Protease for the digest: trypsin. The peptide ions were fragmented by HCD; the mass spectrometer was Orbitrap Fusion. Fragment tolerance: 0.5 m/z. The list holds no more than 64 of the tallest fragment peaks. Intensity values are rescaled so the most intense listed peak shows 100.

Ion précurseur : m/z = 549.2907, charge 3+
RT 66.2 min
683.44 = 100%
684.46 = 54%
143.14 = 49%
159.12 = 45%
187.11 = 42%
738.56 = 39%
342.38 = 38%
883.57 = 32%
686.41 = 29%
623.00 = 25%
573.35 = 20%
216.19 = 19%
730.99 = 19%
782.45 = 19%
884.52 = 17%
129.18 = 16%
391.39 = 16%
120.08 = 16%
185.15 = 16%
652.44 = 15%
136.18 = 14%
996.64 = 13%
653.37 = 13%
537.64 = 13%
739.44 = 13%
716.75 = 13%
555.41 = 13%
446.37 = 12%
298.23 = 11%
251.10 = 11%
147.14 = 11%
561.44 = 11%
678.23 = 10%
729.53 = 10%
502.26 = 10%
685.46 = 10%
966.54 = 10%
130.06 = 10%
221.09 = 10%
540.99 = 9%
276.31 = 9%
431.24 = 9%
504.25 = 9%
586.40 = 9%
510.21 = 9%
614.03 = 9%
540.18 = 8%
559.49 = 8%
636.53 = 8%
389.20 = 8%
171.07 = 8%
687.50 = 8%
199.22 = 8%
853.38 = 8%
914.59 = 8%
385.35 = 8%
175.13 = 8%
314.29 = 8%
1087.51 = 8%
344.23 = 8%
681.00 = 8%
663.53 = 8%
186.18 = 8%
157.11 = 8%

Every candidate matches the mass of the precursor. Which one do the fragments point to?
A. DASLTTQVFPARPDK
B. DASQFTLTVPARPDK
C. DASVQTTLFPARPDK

DASQFTLTVPARPDK, candidate B. b and y ions matched: 6 for A, 11 for B and 7 for C.

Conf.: 99%
Peak assignments: 683.44 -> y6; 684.46 -> y6+i; 159.12 -> a2; 187.11 -> b2; 342.38 -> y6(2+); 883.57 -> y8; 623.00 -> y11(2+); 782.45 -> y7; 884.52 -> y8+i; 129.18 -> y1-H2O; 120.08 -> imm F; 996.64 -> y9; 147.14 -> y1; 586.40 -> y5; 614.03 -> y11-H2O(2+)